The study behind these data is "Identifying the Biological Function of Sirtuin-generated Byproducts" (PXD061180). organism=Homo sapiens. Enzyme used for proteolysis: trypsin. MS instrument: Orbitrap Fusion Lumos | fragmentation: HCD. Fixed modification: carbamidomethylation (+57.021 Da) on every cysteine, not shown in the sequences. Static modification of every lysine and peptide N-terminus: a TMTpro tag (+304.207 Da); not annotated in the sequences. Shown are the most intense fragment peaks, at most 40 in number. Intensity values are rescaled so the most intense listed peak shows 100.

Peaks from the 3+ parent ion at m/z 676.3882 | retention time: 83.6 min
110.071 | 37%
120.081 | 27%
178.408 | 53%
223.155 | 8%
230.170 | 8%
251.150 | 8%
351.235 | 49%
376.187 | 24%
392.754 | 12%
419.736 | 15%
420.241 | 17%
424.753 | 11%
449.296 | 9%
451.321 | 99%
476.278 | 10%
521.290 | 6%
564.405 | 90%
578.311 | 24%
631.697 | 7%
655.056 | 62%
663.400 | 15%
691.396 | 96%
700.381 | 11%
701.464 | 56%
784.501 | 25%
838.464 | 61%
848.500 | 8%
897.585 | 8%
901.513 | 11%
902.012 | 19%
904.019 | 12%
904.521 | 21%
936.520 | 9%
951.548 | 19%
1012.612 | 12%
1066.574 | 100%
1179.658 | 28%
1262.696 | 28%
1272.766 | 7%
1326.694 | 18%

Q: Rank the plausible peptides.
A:
#1 DTGIFLDLM(ox)HLK (confidence 99%)

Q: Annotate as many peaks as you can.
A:
y1: 451.321
y2: 564.405
y3: 701.464
y3²⁺: 351.235
y4: 848.500
y4²⁺: 424.753
b1: 420.241
b2: 521.290
b3: 578.311
b4: 691.396
b5: 838.464
b6: 951.548
b7: 1066.574
b8: 1179.658
b9: 1326.694
y4-CH4SO: 784.501
y4-CH4SO²⁺: 392.754
y5-CH4SO: 897.585
y6-CH4SO: 1012.612
y8-CH4SO: 1272.766
b9-CH4SO: 1262.696
a4: 663.400
prec-CH4SO³⁺: 655.056
HL-CO internal: 223.155
HL internal: 251.150
FLD internal: 376.187
immonium H: 110.071
immonium F: 120.081